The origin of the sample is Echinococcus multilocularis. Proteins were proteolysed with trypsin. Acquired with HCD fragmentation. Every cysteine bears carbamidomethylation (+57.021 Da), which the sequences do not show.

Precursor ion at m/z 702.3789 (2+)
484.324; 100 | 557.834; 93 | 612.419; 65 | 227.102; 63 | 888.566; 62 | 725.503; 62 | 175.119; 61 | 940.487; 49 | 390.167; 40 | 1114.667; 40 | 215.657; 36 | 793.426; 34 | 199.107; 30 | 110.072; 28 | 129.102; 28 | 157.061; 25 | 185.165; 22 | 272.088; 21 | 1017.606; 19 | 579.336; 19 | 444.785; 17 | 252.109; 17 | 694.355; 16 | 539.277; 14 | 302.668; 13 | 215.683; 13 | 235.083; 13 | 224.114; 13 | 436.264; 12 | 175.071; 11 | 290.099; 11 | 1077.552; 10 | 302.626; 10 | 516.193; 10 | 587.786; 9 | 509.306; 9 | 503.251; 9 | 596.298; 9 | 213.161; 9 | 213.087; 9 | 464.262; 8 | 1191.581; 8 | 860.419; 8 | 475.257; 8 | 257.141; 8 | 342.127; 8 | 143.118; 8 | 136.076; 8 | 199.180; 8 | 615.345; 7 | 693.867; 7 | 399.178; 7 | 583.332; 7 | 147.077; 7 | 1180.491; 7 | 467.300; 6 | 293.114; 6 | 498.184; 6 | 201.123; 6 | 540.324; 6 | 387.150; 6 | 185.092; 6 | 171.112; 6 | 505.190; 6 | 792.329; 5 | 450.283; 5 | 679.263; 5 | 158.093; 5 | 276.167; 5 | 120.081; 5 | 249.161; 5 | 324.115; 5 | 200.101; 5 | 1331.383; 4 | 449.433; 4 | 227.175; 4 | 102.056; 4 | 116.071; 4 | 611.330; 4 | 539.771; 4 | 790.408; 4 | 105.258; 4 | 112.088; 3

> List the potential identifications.
SSDPEYLKPVIR, probability 99%

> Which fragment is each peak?
102.056: Imm-E, 112.088: Imm-R-NH3, 136.076: Imm-Y, 147.077: a2, 157.061: b2-H2O, 158.093: y1-NH3, 175.071: b2, 175.119: y1, 185.092: internal DP-CO, 185.165: internal VI-CO, 199.107: internal PE-CO, 213.087: internal DP, 213.161: internal VI, 227.102: internal PE, 272.088: b3-H2O, 290.099: b3, 293.114: internal EY, 342.127: internal DPE, 387.150: b4, 390.167: internal PEY, 444.785: y7++, 467.300: y4-NH3, 484.324: y4, 498.184: b5-H2O, 503.251: internal PEYL, 505.190: internal DPEY, 509.306: y8++, 516.193: b5, 557.834: y9++, 612.419: y5, 615.345: y10++, 679.263: b6, 693.867: prec-NH3++, 725.503: y6, 888.566: y7, 1017.606: y8, 1114.667: y9